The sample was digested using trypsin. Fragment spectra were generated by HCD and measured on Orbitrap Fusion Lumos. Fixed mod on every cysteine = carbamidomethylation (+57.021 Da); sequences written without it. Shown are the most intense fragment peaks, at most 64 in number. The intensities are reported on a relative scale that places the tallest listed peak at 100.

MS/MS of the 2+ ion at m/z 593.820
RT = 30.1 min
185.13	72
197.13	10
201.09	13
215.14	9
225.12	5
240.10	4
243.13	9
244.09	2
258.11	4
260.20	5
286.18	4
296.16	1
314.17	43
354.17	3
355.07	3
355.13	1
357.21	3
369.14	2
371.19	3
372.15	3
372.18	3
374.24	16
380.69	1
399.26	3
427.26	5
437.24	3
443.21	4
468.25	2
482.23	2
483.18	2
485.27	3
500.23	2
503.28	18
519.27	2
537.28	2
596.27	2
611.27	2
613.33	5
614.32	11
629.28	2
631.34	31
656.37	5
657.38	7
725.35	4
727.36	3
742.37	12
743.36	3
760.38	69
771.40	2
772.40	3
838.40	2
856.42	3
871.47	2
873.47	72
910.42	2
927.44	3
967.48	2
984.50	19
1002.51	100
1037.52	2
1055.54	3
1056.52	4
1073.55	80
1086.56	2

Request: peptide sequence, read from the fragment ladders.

For precursor m/z 593.820 and charge 2+: neutral mass 1185.625 Da.

We read the y series from the C-terminus, starting from water plus a proton (19.018):
y2 260.20: +241.18 = a gap that may be K + L/I (this step gives no order)
y3 374.24: +114.04 = N
y4 503.28: +129.04 = E
y5 631.34: +128.06 = Q
y6 760.38: +129.04 = E
y7 873.47: +113.09 = L/I
y8 1002.51: +129.04 = E
y9 1073.55: +71.04 = A
Remainder from the last y ion to MH+: 113.08 = L/I

b series (read from the N-terminus; start 1.007, a proton):
b2 185.13: +184.12 = a gap that may be A + L/I (this step gives no order)
b3 314.17: +129.04 = E
b4 427.26: +113.09 = L/I
b ion 927.44: +500.18 = a gap, not read here
From the final b ion to the whole peptide (MH+ minus water): 241.18 = a gap that may be K + L/I (this step gives no order)

Result: LAELEQEN[gap 241.18], incomplete where a mass is shown. Any L could be I.

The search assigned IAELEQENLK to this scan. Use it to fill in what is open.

241.18: LK, 241.179 by calculation
Whole peptide: calculated 1185.624 Da, measured 1185.625.

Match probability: 0.99
Fragment matches:
ion	m/z
y(8)	1002.51
y(9)	1073.55
b(2)	185.13
y(7)	873.47
y(6)	760.38
b(3)	314.17
y(5)	631.34
y(8)-H2O	984.50
y(4)	503.28
y(3)	374.24
int AE	201.09
y(6)-H2O	742.37
y(5)-NH3	614.32
int EL-CO	215.14
int EL	243.13
int EL-H2O	225.12
y(2)	260.20
y(5)-H2O	613.33
b(4)	427.26
a(3)	286.18
int EQ	258.11
int AELE	443.21
y(9)-NH3	1056.52
int EQ-H2O	240.10
y(4)-H2O	485.27
y(9)-H2O	1055.54
int LEQ	371.19
y(7)++	437.24
b(8)	927.44
y(6)-NH3	743.36
y(3)-NH3	357.21
y(6)-NH3++	372.18
int QEN	372.15
a(4)	399.26
int ELEQ	500.23
y(9)++	537.28
int EN	244.09
b(8)-NH3	910.42
b(3)-H2O	296.16
y(6)++	380.69